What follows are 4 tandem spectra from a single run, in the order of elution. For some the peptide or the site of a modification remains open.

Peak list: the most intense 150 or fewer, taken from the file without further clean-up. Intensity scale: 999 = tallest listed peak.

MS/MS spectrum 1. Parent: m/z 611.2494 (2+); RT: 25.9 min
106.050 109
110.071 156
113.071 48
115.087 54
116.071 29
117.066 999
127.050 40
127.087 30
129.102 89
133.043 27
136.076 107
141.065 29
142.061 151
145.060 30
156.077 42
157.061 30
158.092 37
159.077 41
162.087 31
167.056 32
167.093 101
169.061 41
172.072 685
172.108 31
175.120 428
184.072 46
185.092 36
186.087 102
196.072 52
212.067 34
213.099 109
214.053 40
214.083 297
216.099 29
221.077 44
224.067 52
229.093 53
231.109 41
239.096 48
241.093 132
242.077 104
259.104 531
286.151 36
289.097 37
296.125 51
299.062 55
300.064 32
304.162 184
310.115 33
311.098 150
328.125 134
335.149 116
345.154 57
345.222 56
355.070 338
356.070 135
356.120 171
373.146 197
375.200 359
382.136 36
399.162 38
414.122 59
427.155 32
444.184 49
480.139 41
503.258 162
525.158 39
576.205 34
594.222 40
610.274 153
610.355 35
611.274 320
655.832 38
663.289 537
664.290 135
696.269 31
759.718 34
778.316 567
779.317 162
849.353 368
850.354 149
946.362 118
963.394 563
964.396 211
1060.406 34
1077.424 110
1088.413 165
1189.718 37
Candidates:
- [+57.0215]-SNNADC[+57.0215]QAER (leaning, 80%)
Matched peaks: a1 (117.066) | immonium C(cam) (133.043) | b1 (145.060) | y1-NH3 (158.092) | y1 (175.120) | int. NA (186.087) | int. NN (229.093) | a2 (231.109) | b2-H2O (241.093) | b2-NH3 (242.077) | b2 (259.104) | y2-H2O (286.151) | int. C[+57.0215]Q (289.097) | y2 (304.162) | a3 (345.154) | b3-NH3 (356.120) | b3 (373.146) | y3 (375.200) | b4-NH3 (427.155) | b4 (444.184) | y4 (503.258) | y5 (663.289) | y5 M+1 (664.290) | y6 (778.316) | y6 M+1 (779.317) | y7 (849.353) | y7 M+1 (850.354) | y8-NH3 (946.362) | y8 (963.394) | y8 M+1 (964.396) | y9-NH3 (1060.406)

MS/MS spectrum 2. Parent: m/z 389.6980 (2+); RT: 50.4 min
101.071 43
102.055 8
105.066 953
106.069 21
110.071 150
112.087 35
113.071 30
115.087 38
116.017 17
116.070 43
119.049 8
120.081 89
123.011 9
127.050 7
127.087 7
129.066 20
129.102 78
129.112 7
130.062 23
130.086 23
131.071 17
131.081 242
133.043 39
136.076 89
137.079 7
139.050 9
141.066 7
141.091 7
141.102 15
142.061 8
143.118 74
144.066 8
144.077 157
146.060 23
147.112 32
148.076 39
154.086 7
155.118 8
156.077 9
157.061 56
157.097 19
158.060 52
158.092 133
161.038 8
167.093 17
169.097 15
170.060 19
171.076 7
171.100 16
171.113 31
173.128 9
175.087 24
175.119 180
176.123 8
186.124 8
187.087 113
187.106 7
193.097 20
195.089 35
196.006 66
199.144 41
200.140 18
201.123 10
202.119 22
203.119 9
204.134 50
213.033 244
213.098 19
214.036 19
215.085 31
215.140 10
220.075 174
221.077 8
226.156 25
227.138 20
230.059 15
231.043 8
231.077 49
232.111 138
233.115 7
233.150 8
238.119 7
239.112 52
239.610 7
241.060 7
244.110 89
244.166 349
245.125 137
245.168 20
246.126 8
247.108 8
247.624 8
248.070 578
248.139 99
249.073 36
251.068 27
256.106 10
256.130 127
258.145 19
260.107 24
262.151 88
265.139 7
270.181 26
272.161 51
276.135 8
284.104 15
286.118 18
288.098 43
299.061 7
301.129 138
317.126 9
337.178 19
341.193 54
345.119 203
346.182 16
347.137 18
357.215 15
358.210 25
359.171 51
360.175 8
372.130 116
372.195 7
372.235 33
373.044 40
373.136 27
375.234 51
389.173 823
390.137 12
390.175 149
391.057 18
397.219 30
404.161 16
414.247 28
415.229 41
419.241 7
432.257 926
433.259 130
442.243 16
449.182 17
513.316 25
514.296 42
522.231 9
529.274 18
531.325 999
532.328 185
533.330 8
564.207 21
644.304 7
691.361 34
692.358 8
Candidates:
- SC[+57.0215]VGLSR (confident, 99%)
Matched peaks: immonium R-NH3 (112.087) | int. VG-CO (129.102) | immonium R (129.112) | immonium C(cam) (133.043) | int. GL-CO (143.118) | int. VG (157.097) | y1-NH3 (158.092) | int. GL (171.113) | int. LS-CO (173.128) | y1 (175.119) | y1 M+1 (176.123) | int. LS (201.123) | a2 (220.075) | a2 M+1 (221.077) | b2-H2O (230.059) | int. C[+57.0215]V-CO (232.111) | int. C[+57.0215]V-CO M+1 (233.115) | y2-NH3 (245.125) | y2-NH3 M+1 (246.126) | b2 (248.070) | b2 M+1 (249.073) | int. GLS (258.145) | int. C[+57.0215]V (260.107) | y2 (262.151) | int. VGL (270.181) | int. C[+57.0215]VG (317.126) | y6-H2O²⁺ (337.178) | y6²⁺ (346.182) | b3 (347.137) | int. VGLS (357.215) | y3-NH3 (358.210) | y3 (375.234) | b4 (404.161) | y4-H2O (414.247) | y4-NH3 (415.229) | y4 (432.257) | y4 M+1 (433.259) | y5-H2O (513.316) | y5-NH3 (514.296) | y5 (531.325) | y5 M+1 (532.328) | y5 M+2 (533.330) | y6 (691.361) | y6 M+1 (692.358)

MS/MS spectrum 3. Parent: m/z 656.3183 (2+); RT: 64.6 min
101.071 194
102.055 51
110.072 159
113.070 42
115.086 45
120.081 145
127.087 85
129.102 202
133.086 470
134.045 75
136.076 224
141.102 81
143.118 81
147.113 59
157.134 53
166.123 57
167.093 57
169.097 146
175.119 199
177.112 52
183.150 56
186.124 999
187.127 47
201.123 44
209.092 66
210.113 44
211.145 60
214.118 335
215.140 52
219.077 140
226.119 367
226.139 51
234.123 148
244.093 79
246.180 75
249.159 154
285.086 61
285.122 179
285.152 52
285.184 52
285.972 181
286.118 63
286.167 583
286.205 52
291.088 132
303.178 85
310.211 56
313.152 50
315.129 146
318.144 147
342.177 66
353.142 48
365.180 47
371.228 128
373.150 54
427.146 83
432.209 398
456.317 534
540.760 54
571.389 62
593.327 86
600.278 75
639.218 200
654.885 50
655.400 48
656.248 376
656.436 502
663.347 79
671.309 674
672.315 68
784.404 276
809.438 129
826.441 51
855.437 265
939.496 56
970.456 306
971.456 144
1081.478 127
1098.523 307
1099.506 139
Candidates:
- NVQDAIAD[-18.0106]AEQR (leaning, 65%)
- NVQDAIADAE[-18.0106]QR (doubtful, 25%)
The peaks do not settle the modification site.
Matched peaks for the leading candidate: immonium Q (101.071) | immonium E (102.055) | y1 (175.119) | a2 (186.124) | a2 M+1 (187.127) | b2 (214.118) | y2 (303.178) | int. QDA (315.129) | b3 (342.177) | y10-H2O²⁺ (540.760) | y5 (600.278) | y6 (671.309) | y6 M+1 (672.315) | y7 (784.404) | y8 (855.437) | y9 (970.456) | y9 M+1 (971.456) | y10-NH3 (1081.478) | y10 (1098.523)

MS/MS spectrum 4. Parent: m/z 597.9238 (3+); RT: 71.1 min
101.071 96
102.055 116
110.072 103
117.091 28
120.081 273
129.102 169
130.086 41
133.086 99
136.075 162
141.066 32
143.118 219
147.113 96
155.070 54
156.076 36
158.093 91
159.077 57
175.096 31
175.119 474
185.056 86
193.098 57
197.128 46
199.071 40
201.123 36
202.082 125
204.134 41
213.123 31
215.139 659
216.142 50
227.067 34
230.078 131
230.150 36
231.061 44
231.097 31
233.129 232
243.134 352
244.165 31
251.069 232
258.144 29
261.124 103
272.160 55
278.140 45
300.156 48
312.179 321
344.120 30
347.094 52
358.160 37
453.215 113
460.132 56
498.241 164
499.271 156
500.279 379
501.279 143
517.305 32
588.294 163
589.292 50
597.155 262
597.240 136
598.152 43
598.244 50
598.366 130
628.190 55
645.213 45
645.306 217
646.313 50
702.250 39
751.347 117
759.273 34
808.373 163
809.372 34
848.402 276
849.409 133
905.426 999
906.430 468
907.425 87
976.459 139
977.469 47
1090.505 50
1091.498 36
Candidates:
- IEDDNDNAPYFE[+57.0215]HR (leaning, 70%)
- IEDDNDNAPYFEH[+57.0215]R (doubtful, 5%)
The peaks do not settle the modification site.
Matched peaks for the leading candidate: immonium E (102.055) | immonium H (110.072) | immonium F (120.081) | immonium Y (136.075) | y1-NH3 (158.093) | y1 (175.119) | int. DN-CO (202.082) | a2 (215.139) | a2 M+1 (216.142) | int. DN (230.078) | int. DD (231.061) | int. PY-CO (233.129) | b2 (243.134) | int. PY (261.124) | y2 (312.179) | int. NDN (344.120) | b3 (358.160) | y6²⁺ (453.215) | int. DDND (460.132) | y3 (498.241) | y4 (645.306) | y4 M+1 (646.313) | b6 (702.250) | y5 (808.373) | y5 M+1 (809.372) | y6 (905.426) | y6 M+1 (906.430) | y7 (976.459) | y7 M+1 (977.469) | y8 (1090.505)

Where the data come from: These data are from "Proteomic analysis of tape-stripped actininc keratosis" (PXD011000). The sample was sourced from Homo sapiens. Recorded for this sample: material: skin stratum corneum (tape strip); clinical group: normal skin. Peptides were generated by digestion with trypsin. For these measurements the instrument was Q Exactive and fragmentation was done by HCD.